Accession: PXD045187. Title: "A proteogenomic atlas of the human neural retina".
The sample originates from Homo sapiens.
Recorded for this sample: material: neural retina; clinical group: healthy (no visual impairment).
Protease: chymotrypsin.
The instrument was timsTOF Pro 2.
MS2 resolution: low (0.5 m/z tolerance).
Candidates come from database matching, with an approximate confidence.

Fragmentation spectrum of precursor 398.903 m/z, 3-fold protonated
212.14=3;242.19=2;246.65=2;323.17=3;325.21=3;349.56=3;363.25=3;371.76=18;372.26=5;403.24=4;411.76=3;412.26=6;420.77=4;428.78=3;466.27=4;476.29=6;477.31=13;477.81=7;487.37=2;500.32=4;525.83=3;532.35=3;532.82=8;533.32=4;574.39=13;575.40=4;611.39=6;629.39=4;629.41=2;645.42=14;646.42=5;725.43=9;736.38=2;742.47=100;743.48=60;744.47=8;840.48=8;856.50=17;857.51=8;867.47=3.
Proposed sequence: LQPNPASRAKL (prob. 0.99)
Modifications: none; Molecular formula: C52H91N17O15; Intensity explained: 71%; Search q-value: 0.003; Measured neutral mass: 1193.687 Da; Residues whose order the peaks leave open: L1-Q2, R8-L11
Peak labels: 323.17 (y6^2); 371.76 (y7^2); 428.78 (y8^2); 477.31 (y9^2); 487.37 (y4); 574.39 (y5); 575.40 (y5 isotope); 645.42 (y6); 646.42 (y6 isotope); 725.43 (y7-NH3); 742.47 (y7); 743.48 (y7 isotope); 856.50 (y8); 857.51 (y8 isotope)